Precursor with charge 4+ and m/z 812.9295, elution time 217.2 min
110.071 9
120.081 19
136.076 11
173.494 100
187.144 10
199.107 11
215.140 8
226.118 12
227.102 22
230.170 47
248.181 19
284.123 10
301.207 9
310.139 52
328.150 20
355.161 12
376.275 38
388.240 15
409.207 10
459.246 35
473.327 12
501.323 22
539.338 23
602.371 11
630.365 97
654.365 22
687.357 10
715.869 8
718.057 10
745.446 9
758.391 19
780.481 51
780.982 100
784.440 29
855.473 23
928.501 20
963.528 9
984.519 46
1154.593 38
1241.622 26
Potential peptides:
  [+229.1629]-ASLEPGAEPETIVNSGLISPEGLAIDHFR (probable, 90%)
Molecular formula: C141[13C]4H231N36[15N]O47
Theoretical neutral mass: 3247.6928 Da
Mass error: -1.2 ppm
Matched intensity: 61%
Cleavages seen: 13 of 28
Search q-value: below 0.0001
Order not fixed by the main ion series: P5-G6, P9-I18, P20-E21, G22-L23, I25-D26, H27-R29
Peaks accounted for:
110.071 9 immonium H
120.081 19 immonium F
136.076 11 none
173.494 100 none
187.144 10 internal TI-28
199.107 11 internal EP-28
215.140 8 internal TI
226.118 12 internal PGA
227.102 22 internal EP
230.170 47 intact tag
248.181 19 none
284.123 10 internal EPG
301.207 9 b1
310.139 52 internal PET-18
328.150 20 internal PET
355.161 12 internal EPGA
376.275 38 none
388.240 15 b2
409.207 10 none
459.246 35 y3
473.327 12 a3
501.323 22 b3
539.338 23 none
602.371 11 a4
630.365 97 b4
654.365 22 none
687.357 10 y5
715.869 8 none
718.057 10 none
745.446 9 none
758.391 19 y6
780.481 51 none
780.982 100 none
784.440 29 b6
855.473 23 b7
928.501 20 y8
963.528 9 none
984.519 46 b8
1154.593 38 y10
1241.622 26 y11

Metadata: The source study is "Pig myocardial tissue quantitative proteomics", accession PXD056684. Biological source: Sus scrofa domesticus. Recorded for this sample: strain: Large White; material: myocardial tissue. Proteolysis: trypsin. MS/MS on Orbitrap Fusion, fragmentation by HCD.